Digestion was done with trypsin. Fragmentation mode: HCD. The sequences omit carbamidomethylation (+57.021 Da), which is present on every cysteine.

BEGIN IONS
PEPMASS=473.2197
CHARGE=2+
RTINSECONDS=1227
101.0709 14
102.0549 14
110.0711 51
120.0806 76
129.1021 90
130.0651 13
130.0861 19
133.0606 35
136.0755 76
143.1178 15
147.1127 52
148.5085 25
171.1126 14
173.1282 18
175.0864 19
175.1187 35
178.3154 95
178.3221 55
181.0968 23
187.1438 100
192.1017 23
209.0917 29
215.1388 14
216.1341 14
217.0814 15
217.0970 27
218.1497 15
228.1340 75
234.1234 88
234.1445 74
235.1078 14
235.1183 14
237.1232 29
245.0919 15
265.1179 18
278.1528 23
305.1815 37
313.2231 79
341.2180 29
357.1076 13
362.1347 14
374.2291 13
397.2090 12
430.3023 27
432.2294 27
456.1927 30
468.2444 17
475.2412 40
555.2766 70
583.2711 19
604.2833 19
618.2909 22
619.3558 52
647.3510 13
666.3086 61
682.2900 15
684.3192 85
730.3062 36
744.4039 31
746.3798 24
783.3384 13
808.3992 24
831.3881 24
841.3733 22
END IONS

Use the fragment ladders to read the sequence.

The neutral mass is 944.425 Da for the 2+ precursor at m/z 473.2197.

The y series goes from the C-terminus, and its starting value is water plus a proton (19.018):
y1 147.1127: +128.0949 = K
y2 234.1445: +87.0318 = S
y3 305.1815: +71.0370 = A
y4 468.2444: +163.0629 = Y
y5 555.2766: +87.0322 = S
y6 684.3192: +129.0426 = E
y7 831.3881: +147.0689 = F
Gap from the last y ion to MH+: 114.04 = N

The match is NFESYASK (calculated mass 944.424 Da).

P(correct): 99%
Annotated peaks: 147.1127 y1; 234.1445 y2; 305.1815 y3; 468.2444 y4; 555.2766 y5; 684.3192 y6; 831.3881 y7; 129.1021 y1-18; 130.0861 y1-17; 216.1341 y2-18; 666.3086 y6-18; 245.0919 b2-17; 234.1234 a2; 102.0549 immonium E; 120.0806 immonium F; 136.0755 immonium Y